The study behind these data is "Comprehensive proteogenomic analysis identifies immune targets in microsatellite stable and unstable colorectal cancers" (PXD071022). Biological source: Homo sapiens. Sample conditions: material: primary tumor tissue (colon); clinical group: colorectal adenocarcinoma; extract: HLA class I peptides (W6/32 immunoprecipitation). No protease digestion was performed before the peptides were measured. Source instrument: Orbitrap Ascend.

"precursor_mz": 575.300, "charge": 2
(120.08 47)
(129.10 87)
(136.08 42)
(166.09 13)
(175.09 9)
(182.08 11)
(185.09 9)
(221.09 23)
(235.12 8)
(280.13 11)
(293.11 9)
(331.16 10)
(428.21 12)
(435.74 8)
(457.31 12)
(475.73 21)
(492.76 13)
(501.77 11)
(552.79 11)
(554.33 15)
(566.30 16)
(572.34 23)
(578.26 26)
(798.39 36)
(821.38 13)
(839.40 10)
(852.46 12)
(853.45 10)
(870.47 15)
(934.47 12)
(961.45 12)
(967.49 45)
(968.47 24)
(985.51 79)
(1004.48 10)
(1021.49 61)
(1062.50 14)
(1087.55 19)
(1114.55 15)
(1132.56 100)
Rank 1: KSLKDPSNNF (firm)
Elemental formula: C50H80N14O17
Calculated mass: 1148.5826 Da
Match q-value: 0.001
Species: Homo sapiens
Residues the ladder does not order: P6-N8
What each peak is: 120.08 imm F | 166.09 y1+ | 280.13 y2+ | 428.21 KDPS internal | 435.74 b8++ | 457.31 b4+ | 492.76 b9++ | 554.33 b5-H2O+ | 572.34 b5+ | 578.26 y5+ | 821.38 y7+ | 852.46 b8-H2O+ | 853.45 b8-NH3+ | 870.47 b8+ | 934.47 y8+ | 967.49 b9-NH3+ | 1004.48 y9-NH3+ | 1021.49 y9+